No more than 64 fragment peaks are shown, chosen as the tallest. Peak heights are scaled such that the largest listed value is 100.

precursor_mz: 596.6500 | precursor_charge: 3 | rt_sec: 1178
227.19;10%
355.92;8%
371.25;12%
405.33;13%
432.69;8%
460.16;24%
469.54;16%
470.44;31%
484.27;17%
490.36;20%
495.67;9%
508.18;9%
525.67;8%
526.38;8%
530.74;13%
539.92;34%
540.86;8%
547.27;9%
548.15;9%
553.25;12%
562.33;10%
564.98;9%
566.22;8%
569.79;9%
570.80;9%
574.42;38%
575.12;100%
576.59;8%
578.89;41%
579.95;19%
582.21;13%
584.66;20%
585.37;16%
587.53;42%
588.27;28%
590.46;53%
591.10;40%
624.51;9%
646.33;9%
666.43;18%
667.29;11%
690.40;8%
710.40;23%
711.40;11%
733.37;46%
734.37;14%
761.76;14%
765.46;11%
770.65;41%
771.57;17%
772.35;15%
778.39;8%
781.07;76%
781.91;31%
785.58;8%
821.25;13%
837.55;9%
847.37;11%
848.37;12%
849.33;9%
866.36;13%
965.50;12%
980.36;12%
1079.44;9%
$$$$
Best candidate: FTC[+57.0215]KEPTDVIIIHSK - 0.99
Formula: C80H130N20O24S
Calculated mass: 1786.9288 Da
Precursor mass error: -0.3 ppm
Share of listed intensity explained: 22%
Cleavages seen: 8 of 14
From protein: Aminopeptidase (LOC111767504, A0A3Q2KXH2)
Position in protein: 109-123
Taxon: Equus caballus
Peak assignments: y3 at 371.25; y4 at 484.27; y6 at 710.40; y6(2+) at 355.92; y7(2+) at 405.33; y12(2+) at 690.40; y13(2+) at 770.65; b5 at 666.43; b7(2+) at 432.69; b8(2+) at 490.36; b9(2+) at 539.92; b10-H2O(2+) at 587.53; y14(2+) or b14(2+) at 821.25; y6 iso1 at 711.40

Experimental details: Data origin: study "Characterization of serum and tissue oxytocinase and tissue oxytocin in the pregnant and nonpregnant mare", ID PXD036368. The specimen is from Equus caballus. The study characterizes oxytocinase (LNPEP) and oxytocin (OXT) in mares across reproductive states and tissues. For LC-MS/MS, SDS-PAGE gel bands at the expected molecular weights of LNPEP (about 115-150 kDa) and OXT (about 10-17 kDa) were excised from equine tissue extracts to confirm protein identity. Protein cleavage by trypsin. Measured on Orbitrap Fusion. Fragment m/z values are accurate only to about 0.5.